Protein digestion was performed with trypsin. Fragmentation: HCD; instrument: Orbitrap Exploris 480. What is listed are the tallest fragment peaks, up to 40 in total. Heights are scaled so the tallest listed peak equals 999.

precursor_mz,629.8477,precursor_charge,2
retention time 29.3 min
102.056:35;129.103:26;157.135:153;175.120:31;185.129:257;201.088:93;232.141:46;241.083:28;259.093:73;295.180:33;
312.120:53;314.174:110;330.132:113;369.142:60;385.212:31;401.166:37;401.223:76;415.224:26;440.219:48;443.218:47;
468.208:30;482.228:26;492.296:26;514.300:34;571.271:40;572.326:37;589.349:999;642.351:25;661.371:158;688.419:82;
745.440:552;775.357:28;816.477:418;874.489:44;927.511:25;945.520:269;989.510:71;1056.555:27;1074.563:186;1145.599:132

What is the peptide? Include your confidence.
{"LAEEAGVPFLGR": 0.99}

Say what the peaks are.
immonium E at 102.06, a2 at 157.14, y1 at 175.12, b2 at 185.13, int AE at 201.09, y2 at 232.14, int EE-H2O at 241.08, int EE at 259.09, int AEE-H2O at 312.12, b3 at 314.17, int AEE at 330.13, int AEEA at 401.17, int GVPF at 401.22, a4 at 415.22, b4 at 443.22, y4 at 492.30, b6 at 571.27, y5-NH3 at 572.33, y5 at 589.35, y6 at 688.42, y7 at 745.44, y8 at 816.48, y9-H2O at 927.51, y9 at 945.52, y10-H2O at 1056.56, y10 at 1074.56, y11 at 1145.60

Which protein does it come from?
Iron-sulfur cluster carrier protein (C3Y92_04265, A0A4P6HIV9, Solidesulfovibrio carbinolicus), residues 222 to 233.

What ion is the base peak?
Peak m/z 589.349 -> y5: the last 5 residues (PFLGR), charge 1+.

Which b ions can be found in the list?
b2, b3, b4 and b6.